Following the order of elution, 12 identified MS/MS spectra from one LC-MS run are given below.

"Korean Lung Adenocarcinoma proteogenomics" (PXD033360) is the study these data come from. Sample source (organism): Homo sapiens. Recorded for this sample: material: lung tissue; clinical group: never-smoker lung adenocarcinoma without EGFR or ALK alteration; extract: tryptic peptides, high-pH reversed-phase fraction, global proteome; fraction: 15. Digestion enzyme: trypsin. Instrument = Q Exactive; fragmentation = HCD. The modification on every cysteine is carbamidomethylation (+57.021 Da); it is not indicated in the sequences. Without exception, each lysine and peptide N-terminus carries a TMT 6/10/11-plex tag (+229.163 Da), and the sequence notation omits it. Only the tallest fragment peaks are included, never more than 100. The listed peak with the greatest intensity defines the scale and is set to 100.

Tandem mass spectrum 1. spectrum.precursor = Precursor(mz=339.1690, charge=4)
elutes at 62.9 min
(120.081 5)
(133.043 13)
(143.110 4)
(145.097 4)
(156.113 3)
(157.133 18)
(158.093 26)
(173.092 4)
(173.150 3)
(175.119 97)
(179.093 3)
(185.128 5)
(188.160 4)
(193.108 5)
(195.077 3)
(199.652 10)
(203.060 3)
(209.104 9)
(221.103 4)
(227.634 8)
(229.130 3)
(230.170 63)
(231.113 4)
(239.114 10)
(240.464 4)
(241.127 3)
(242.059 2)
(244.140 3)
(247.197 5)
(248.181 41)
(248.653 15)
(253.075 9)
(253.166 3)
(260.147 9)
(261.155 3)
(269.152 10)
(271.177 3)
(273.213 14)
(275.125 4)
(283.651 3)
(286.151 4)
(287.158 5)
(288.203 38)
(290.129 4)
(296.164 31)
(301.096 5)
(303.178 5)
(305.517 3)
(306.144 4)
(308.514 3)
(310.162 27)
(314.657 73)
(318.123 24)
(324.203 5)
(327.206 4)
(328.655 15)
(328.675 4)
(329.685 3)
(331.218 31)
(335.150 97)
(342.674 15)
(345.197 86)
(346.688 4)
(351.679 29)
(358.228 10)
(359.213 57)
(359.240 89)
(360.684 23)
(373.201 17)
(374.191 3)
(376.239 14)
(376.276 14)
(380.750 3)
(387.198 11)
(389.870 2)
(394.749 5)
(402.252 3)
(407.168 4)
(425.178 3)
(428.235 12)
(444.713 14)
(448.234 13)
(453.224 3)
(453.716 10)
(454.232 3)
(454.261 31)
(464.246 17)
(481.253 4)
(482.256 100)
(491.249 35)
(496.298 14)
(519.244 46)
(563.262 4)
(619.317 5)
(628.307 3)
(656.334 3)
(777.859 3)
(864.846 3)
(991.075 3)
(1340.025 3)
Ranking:
- DHHTADLCR 99%
Assignments: 133.043: C(cam) immonium | 158.093: y1-NH3 | 175.119: y1 | 230.170: tag ion | 310.162: b3++ | 318.123: y2-NH3 | 335.150: y2 | 345.197: b1 | 351.679: b4-H2O++ | 360.684: b4++ | 387.198: b5-H2O++ | 425.178: internal HTAD | 444.713: b6-H2O++ | 448.234: y3 | 453.716: b6++ | 454.261: a2 | 464.246: b2-H2O | 482.256: b2 | 563.262: y4 | 619.317: b3

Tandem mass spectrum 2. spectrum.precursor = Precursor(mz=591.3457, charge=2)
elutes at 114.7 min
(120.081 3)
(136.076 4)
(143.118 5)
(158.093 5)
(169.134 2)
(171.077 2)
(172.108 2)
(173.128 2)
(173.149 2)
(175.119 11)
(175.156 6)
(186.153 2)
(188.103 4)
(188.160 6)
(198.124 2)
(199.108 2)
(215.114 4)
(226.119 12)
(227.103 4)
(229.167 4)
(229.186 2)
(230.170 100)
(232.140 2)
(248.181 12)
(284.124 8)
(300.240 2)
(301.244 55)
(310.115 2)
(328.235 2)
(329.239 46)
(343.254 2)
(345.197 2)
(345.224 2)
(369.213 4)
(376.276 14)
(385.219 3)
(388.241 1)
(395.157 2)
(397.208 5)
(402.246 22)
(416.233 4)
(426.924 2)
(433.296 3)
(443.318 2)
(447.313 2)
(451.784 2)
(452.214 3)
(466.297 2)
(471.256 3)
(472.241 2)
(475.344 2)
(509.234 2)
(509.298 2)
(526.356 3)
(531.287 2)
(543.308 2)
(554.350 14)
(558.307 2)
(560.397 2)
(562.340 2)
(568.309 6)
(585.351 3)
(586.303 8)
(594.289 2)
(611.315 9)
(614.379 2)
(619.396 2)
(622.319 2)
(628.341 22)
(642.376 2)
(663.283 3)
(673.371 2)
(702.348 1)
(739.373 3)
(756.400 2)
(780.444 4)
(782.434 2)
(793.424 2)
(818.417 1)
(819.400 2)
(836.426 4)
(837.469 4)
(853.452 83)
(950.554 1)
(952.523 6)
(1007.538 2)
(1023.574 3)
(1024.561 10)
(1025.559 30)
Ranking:
- VPQPEGLGR 99%
Assignments: 158.093: y1-NH3 | 175.119: y1 | 198.124: internal PQ-CO | 199.108: internal PE-CO | 215.114: y2-NH3 | 226.119: internal PQ | 227.103: internal PE | 230.170: tag ion | 232.140: y2 | 284.124: internal PEG | 301.244: a1 | 329.239: b1 | 345.224: y3 | 385.219: y4-NH3 | 397.208: internal PEGL | 402.246: y4 | 452.214: internal PQPE | 509.234: internal PQPEG | 526.356: a3 | 531.287: y5 | 554.350: b3 | 611.315: y6-NH3 | 622.319: internal PQPEGL | 628.341: y6 | 739.373: y7-NH3 | 756.400: y7 | 780.444: b5 | 836.426: y8-NH3 | 837.469: b6 | 853.452: y8 | 950.554: b7

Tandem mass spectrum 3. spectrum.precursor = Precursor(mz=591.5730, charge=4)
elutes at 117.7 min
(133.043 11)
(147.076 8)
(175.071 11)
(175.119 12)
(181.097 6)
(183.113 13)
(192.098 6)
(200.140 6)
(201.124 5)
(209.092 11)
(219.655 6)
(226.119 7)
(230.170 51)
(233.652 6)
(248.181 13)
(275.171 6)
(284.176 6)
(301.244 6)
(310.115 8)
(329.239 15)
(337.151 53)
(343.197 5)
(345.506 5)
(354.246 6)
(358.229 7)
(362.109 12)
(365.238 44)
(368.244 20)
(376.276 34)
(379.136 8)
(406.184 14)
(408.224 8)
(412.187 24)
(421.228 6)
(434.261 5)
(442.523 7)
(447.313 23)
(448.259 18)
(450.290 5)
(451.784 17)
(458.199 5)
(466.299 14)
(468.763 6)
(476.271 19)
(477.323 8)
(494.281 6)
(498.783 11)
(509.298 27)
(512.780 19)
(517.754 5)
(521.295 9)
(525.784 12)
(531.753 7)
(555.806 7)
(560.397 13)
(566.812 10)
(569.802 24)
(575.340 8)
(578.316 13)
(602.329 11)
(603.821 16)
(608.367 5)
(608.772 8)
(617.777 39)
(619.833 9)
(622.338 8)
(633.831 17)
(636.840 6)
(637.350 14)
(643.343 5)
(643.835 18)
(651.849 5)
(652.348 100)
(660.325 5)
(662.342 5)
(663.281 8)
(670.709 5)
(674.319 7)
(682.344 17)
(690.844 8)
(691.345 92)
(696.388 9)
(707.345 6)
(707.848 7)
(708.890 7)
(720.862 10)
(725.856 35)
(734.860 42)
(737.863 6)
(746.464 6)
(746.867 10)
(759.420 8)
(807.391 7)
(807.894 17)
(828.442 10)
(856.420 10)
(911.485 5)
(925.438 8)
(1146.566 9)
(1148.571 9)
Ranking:
- EPQVYTLPPSREEMTK 90%
Assignments: 230.170: tag ion | 376.276: y1 | 477.323: y2 | 603.821: y8++ | 608.367: y3 | 643.343: y9-H2O++ | 643.835: y9-NH3++ | 652.348: y9++ | 708.890: y10++ | 759.420: y11++ | 828.442: b5-H2O

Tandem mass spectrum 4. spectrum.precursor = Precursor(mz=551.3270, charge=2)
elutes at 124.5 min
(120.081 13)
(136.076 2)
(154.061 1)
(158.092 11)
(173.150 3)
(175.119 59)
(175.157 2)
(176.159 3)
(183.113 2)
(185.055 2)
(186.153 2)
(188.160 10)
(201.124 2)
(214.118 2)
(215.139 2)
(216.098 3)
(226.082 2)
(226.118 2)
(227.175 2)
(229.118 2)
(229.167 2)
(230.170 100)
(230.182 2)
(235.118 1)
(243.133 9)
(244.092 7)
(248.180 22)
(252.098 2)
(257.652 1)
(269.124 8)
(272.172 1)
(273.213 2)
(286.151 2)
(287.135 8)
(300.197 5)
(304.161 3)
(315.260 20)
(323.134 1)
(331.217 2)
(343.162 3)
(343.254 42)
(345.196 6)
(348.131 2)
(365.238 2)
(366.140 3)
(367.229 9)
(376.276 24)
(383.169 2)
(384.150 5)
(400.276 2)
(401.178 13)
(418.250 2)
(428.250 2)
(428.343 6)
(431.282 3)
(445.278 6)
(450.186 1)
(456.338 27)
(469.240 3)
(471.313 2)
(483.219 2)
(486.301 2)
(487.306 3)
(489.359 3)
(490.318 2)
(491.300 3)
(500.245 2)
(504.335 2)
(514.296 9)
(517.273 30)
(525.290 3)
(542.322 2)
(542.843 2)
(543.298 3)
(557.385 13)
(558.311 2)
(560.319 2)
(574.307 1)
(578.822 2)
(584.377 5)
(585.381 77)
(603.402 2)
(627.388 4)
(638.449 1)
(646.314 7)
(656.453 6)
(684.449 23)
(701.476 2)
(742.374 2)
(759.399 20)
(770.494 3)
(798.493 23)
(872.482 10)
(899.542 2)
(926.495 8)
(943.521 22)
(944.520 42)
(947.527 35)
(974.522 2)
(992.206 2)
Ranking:
- LLEVNER 95%
Assignments: 158.092: y1-NH3 | 175.119: y1 | 201.124: internal EV-CO | 214.118: internal VN | 215.139: internal LE-CO | 216.098: internal NE-CO | 226.082: internal NE-H2O | 229.118: internal EV | 230.170: tag ion | 243.133: internal LE | 244.092: internal NE | 286.151: y2-H2O | 287.135: y2-NH3 | 304.161: y2 | 315.260: a1 | 343.162: internal EVN | 343.254: b1 | 401.178: y3-NH3 | 428.343: a2 | 456.338: b2 | 500.245: y4-NH3 | 517.273: y4 | 542.322: parent-H2O++ | 557.385: a3 | 585.381: b3 | 646.314: y5 | 656.453: a4 | 684.449: b4 | 742.374: y6-NH3 | 759.399: y6 | 770.494: a5 | 798.493: b5

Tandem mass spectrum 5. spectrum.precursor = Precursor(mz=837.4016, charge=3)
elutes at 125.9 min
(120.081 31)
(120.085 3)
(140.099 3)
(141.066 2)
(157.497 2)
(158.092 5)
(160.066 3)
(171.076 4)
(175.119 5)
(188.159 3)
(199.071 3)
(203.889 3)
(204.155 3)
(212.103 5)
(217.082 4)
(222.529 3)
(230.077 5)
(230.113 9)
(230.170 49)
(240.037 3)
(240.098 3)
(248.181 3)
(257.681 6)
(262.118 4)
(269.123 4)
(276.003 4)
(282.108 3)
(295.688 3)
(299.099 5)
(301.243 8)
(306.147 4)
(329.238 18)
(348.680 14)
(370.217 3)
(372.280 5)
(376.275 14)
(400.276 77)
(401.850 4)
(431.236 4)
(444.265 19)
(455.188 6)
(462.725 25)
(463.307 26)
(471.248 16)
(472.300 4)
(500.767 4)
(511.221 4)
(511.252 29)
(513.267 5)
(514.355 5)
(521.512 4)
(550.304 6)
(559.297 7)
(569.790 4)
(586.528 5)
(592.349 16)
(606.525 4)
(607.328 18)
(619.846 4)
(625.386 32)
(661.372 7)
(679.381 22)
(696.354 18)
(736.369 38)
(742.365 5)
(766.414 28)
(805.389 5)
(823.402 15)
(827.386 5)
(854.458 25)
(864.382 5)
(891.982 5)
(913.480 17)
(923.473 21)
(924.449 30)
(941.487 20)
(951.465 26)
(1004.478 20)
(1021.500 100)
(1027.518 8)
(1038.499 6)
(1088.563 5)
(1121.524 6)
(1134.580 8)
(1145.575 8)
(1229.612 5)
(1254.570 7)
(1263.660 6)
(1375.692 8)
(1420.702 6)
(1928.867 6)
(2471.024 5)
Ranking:
- VDYESQSTDTQNFSSESK 99%
Assignments: 120.081: F immonium | 230.170: tag ion | 301.243: a1 | 329.238: b1 | 376.275: y1 | 444.265: b2 | 463.307: y2 | 592.349: y3 | 607.328: b3 | 661.372: y4-H2O | 679.381: y4 | 736.369: b4 | 766.414: y5 | 805.389: b5-H2O | 823.402: b5 | 913.480: y6 | 951.465: b6 | 1027.518: y7 | 1038.499: b7 | 1121.524: b8-H2O | 1254.570: b9

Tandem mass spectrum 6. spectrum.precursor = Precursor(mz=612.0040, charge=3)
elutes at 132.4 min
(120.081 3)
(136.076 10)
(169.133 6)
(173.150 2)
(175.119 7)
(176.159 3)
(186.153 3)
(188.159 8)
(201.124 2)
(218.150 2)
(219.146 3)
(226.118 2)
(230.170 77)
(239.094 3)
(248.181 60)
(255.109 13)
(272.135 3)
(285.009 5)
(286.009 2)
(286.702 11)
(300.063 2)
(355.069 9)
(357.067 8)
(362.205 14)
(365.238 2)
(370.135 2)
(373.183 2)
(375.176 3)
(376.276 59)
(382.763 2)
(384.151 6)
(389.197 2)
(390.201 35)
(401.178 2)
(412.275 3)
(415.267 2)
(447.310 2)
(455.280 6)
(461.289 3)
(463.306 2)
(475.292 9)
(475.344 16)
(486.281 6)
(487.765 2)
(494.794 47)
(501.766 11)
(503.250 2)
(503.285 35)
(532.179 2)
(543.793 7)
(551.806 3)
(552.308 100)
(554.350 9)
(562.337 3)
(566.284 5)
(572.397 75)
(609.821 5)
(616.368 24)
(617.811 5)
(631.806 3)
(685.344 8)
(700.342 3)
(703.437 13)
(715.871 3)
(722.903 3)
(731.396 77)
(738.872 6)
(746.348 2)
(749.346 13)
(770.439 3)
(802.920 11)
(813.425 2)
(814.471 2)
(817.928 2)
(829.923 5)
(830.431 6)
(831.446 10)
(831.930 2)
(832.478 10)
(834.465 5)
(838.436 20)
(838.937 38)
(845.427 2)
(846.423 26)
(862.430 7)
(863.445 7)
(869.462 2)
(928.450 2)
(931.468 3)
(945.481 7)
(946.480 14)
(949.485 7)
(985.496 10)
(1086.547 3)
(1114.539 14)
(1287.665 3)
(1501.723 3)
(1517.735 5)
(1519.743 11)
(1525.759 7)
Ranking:
- CLIDDREMPVK 99%
Assignments: 230.170: tag ion | 272.135: internal DR | 286.702: y3++ | 362.205: a1 | 376.276: y1 | 390.201: b1 | 401.178: internal DRE | 475.292: a2 | 475.344: y2 | 486.281: y6-NH3++ | 494.794: y6++ | 501.766: b6++ | 503.285: b2 | 543.793: y7-NH3++ | 552.308: y7++ | 566.284: b7++ | 572.397: y3 | 609.821: y8++ | 616.368: b3 | 631.806: b8++ | 703.437: y4 | 722.903: y10++ | 731.396: b4 | 814.471: y5-H2O | 832.478: y5 | 846.423: b5 | 985.496: b6-NH3 | 1114.539: b7-NH3

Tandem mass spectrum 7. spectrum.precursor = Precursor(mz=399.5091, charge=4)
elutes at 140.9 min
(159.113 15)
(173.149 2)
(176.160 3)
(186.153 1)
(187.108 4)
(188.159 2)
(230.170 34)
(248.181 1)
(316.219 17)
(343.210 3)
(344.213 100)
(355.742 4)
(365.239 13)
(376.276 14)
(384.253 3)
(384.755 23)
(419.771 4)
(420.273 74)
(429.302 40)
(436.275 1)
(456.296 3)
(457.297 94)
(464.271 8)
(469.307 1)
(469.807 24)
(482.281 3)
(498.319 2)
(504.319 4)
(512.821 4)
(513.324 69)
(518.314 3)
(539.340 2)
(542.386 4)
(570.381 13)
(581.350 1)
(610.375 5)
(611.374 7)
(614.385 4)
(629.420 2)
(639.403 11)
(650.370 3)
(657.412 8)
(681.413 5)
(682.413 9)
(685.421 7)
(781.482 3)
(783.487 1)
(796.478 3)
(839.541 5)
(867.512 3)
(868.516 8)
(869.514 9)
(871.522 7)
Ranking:
- NLLEKYK 95%
Assignments: 230.170: tag ion | 316.219: a1 | 344.213: b1 | 376.276: y1 | 429.302: a2 | 457.297: b2 | 504.319: y4-H2O++ | 513.324: y4++ | 539.340: y2 | 542.386: a3 | 570.381: b3 | 610.375: b6++ | 650.370: internal EKY | 681.413: b4-H2O

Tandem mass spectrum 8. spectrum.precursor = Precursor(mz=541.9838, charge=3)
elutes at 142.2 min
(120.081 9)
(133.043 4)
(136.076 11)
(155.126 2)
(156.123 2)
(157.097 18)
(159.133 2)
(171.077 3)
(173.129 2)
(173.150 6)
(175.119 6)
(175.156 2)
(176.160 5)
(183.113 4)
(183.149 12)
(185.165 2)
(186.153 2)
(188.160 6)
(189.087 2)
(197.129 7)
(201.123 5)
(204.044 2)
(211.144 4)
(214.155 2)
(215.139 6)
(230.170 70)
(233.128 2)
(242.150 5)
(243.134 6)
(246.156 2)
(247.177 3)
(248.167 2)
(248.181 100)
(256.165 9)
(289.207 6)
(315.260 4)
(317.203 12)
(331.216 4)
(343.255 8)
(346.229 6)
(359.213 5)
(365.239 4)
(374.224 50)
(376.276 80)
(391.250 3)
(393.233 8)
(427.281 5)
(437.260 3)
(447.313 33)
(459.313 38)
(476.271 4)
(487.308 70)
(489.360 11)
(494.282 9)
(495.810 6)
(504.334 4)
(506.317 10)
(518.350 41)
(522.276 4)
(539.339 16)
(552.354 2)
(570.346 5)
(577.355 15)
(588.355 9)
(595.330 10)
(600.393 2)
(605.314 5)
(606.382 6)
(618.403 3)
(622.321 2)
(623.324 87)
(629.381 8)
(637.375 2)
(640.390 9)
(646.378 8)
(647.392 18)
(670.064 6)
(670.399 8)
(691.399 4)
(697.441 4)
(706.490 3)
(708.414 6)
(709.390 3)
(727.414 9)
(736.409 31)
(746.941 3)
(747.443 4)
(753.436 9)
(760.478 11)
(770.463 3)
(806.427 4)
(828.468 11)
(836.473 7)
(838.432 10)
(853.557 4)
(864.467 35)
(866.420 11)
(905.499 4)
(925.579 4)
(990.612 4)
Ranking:
- YTELQLEAAK 99%
Assignments: 136.076: Y immonium | 230.170: tag ion | 365.239: a1 | 376.276: y1 | 393.233: b1 | 447.313: y2 | 476.271: b2-H2O | 494.282: b2 | 518.350: y3 | 595.330: a3 | 605.314: b3-H2O | 623.324: b3 | 629.381: y4-H2O | 647.392: y4 | 708.414: a4 | 736.409: b4 | 760.478: y5 | 836.473: a5 | 864.467: b5

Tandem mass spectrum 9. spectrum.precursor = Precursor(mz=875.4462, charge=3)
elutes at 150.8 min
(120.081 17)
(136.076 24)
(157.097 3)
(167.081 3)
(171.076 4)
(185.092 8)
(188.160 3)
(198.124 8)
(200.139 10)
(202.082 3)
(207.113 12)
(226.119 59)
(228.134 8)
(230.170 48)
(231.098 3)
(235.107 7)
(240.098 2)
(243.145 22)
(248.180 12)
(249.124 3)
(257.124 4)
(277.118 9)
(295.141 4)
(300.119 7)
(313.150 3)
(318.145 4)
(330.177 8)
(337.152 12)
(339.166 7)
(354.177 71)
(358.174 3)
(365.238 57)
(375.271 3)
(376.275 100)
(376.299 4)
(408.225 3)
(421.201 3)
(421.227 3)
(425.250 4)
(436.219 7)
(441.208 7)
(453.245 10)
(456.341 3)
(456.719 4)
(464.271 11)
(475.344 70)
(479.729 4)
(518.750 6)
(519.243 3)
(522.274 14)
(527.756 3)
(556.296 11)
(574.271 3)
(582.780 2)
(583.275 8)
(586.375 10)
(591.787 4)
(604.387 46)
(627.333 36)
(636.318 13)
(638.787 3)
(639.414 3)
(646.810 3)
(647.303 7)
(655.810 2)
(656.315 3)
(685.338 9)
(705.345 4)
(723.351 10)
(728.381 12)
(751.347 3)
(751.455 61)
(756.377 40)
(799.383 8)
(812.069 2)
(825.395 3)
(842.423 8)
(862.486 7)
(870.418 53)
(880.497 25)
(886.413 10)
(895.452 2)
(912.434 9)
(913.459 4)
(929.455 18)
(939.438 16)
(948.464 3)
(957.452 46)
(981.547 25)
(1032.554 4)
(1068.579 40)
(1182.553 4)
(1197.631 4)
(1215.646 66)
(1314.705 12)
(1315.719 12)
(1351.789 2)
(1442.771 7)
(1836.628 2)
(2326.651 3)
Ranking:
- AYYENSPQQVFSTEFEVK 99%
Assignments: 120.081: F immonium | 136.076: Y immonium | 157.097: internal SP-CO | 167.081: internal SP-H2O | 185.092: internal SP | 198.124: internal PQ-CO | 200.139: internal QV-CO | 202.082: internal NS | 207.113: internal FS-CO | 226.119: internal PQ | 228.134: internal QV | 230.170: tag ion | 231.098: internal TE | 235.107: internal FS | 249.124: internal EF-CO | 257.124: internal QQ | 277.118: internal EF | 295.141: internal SPQ-H2O | 313.150: internal SPQ | 354.177: internal PQQ | 376.275: y1 | 441.208: internal SPQQ | 453.245: internal PQQV | 464.271: b2 | 475.344: y2 | 586.375: y3-H2O | 604.387: y3 | 627.333: b3 | 728.381: a4 | 751.455: y4 | 756.377: b4 | 842.423: a5 | 862.486: y5-H2O | 870.418: b5 | 880.497: y5 | 929.455: a6 | 939.438: b6-H2O | 957.452: b6 | 981.547: y6 | 1068.579: y7 | 1182.553: b8 | 1197.631: y8-H2O | 1215.646: y8 | 1314.705: y9 | 1315.719: y9 isotope | 1442.771: y10

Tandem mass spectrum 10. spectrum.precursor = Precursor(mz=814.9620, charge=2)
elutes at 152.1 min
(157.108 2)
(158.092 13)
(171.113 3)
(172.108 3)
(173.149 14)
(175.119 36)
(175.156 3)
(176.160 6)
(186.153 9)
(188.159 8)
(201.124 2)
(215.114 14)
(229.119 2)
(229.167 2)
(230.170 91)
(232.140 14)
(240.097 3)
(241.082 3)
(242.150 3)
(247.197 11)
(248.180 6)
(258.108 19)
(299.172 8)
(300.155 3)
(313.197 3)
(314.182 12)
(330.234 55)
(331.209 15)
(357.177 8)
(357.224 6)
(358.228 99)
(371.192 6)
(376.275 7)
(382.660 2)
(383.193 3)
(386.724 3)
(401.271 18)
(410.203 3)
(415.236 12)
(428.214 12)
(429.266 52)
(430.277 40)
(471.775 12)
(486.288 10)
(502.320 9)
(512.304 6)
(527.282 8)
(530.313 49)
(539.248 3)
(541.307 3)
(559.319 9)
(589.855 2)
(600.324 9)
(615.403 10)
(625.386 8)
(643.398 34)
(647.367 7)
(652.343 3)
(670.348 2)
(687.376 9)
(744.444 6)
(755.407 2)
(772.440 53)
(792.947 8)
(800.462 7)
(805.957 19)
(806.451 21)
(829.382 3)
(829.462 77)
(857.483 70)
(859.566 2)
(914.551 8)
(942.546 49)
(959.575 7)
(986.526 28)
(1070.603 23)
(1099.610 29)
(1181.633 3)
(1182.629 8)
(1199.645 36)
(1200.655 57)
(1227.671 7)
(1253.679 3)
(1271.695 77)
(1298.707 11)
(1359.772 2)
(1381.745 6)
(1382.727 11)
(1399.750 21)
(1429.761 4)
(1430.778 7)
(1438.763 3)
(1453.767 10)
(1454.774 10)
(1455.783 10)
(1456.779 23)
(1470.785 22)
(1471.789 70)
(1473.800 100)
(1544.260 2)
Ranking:
- QATLEGLQEVVGR 99%
Assignments: 157.108: y1-H2O | 158.092: y1-NH3 | 171.113: internal GL | 175.119: y1 | 201.124: internal EV-CO | 215.114: y2-NH3 | 229.119: internal EV | 230.170: tag ion | 232.140: y2 | 240.097: internal QE-H2O | 242.150: internal LQ | 258.108: internal QE | 299.172: internal GLQ | 300.155: internal LEG | 313.197: y3-H2O | 314.182: y3-NH3 | 330.234: a1 | 331.209: y3 | 357.177: internal QEV | 358.228: b1 | 371.192: internal LQE | 401.271: a2 | 428.214: internal EGLQ | 429.266: b2 | 430.277: y4 | 502.320: a3 | 512.304: b3-H2O | 530.313: b3 | 541.307: y5-H2O | 559.319: y5 | 615.403: a4 | 625.386: b4-H2O | 643.398: b4 | 670.348: y6-NH3 | 687.376: y6 | 744.444: a5 | 755.407: b5-NH3 | 772.440: b5 | 800.462: y7 | 805.957: parent-H2O++ | 806.451: parent-NH3++ | 829.462: b6 | 857.483: y8 | 914.551: a7 | 942.546: b7 | 986.526: y9 | 1070.603: b8 | 1099.610: y10 | 1181.633: b9-H2O | 1182.629: b9-NH3 | 1199.645: b9 | 1200.655: y11 | 1253.679: y12-H2O | 1271.695: y12 | 1298.707: b10

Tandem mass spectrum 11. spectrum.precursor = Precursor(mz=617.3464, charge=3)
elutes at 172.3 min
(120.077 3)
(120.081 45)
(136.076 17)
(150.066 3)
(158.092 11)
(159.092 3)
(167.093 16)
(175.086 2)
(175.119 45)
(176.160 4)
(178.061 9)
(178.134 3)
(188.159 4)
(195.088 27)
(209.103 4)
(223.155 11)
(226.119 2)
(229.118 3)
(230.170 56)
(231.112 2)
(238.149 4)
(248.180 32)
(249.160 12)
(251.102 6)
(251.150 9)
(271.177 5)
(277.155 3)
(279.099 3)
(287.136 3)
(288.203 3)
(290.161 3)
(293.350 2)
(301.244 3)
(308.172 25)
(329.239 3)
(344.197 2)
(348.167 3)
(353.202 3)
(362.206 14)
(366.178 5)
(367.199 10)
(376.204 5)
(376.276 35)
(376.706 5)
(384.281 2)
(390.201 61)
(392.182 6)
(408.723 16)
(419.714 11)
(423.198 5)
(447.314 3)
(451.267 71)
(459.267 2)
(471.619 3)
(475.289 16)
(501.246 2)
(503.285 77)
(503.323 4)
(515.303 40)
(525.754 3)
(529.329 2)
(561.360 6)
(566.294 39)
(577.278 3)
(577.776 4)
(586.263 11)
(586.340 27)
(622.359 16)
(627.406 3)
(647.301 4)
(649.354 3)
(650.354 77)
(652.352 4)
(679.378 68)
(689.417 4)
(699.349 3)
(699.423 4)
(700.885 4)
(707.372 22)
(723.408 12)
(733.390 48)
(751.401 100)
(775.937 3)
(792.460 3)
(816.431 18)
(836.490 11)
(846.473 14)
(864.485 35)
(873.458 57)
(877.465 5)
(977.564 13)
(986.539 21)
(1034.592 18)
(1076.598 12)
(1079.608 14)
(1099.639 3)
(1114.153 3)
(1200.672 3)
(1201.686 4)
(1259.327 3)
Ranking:
- CLFTLLGHLDYIR 99%
Assignments: 120.081: F immonium | 136.076: Y immonium | 158.092: y1-NH3 | 167.093: internal GH-CO | 175.119: y1 | 195.088: internal GH | 223.155: internal HL-CO | 229.118: internal LD | 230.170: tag ion | 249.160: internal YI-CO | 251.102: internal DY-CO | 251.150: internal HL | 271.177: y2-NH3 | 277.155: internal YI | 279.099: internal DY | 288.203: y2 | 308.172: internal LGH | 362.206: a1 | 366.178: internal HLD | 390.201: b1 | 392.182: internal LDY | 408.723: y6++ | 423.198: internal GHLD | 451.267: y3 | 475.289: a2 | 503.285: b2 | 566.294: y4 | 622.359: a3 | 650.354: b3 | 679.378: y5 | 723.408: a4 | 733.390: b4-H2O | 751.401: b4 | 816.431: y6 | 836.490: a5 | 846.473: b5-H2O | 864.485: b5 | 873.458: y7 | 977.564: b6 | 986.539: y8 | 1034.592: b7 | 1200.672: y10

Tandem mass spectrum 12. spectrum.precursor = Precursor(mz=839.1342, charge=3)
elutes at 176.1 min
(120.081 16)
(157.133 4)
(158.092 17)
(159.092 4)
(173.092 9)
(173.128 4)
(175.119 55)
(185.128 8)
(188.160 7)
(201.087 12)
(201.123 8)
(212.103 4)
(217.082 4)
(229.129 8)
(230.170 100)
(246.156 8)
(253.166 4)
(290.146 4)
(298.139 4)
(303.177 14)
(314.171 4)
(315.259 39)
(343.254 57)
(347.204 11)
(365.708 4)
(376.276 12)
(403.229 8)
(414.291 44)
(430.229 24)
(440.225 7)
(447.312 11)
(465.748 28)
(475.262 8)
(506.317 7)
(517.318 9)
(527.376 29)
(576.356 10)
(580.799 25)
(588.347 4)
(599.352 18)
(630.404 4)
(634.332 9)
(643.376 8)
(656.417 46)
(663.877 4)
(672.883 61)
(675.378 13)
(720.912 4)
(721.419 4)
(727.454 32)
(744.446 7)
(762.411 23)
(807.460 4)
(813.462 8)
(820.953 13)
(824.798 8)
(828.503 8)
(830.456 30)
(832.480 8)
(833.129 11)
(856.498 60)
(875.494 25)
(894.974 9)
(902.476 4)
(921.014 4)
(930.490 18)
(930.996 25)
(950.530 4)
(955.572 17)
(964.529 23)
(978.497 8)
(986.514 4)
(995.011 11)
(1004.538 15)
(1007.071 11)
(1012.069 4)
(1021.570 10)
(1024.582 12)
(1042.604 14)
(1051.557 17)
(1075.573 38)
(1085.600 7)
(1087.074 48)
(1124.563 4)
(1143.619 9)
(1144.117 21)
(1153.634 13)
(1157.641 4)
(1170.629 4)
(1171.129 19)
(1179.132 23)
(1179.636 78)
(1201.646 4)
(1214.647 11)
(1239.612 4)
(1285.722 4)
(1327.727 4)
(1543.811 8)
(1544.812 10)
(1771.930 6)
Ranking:
- LALEAEVSELRAELSSLQTAR 99%
Assignments: 157.133: internal AL-CO | 158.092: y1-NH3 | 173.092: internal TA | 173.128: internal LS-CO | 175.119: y1 | 185.128: internal AL | 201.087: internal EA | 201.123: internal LS | 217.082: internal SE | 229.129: y2-NH3 | 230.170: tag ion | 246.156: y2 | 314.171: internal ALE | 315.259: a1 | 343.254: b1 | 347.204: y3 | 414.291: b2 | 430.229: internal SLQT | 475.262: y4 | 527.376: b3 | 588.347: y5 | 656.417: b4 | 663.877: y12-H2O++ | 672.883: y12++ | 675.378: y6 | 720.912: b11++ | 721.419: b11++ isotope | 727.454: b5 | 762.411: y7 | 820.953: b13++ | 828.503: a6 | 830.456: y15++ | 833.129: parent-H2O+++ | 856.498: b6 | 875.494: y8 | 894.974: y16++ | 921.014: b15++ | 930.490: y17++ | 930.996: y17++ isotope | 955.572: b7 | 964.529: b16++ | 995.011: y18++ | 1004.538: y9 | 1012.069: b17-H2O++ | 1024.582: b8-H2O | 1042.604: b8 | 1051.557: y19++ | 1075.573: y10 | 1087.074: y20++ | 1153.634: b9-H2O | 1214.647: y11-NH3 | 1327.727: y12-NH3 | 1543.811: y14-NH3 | 1544.812: y14-NH3 isotope | 1771.930: y16-NH3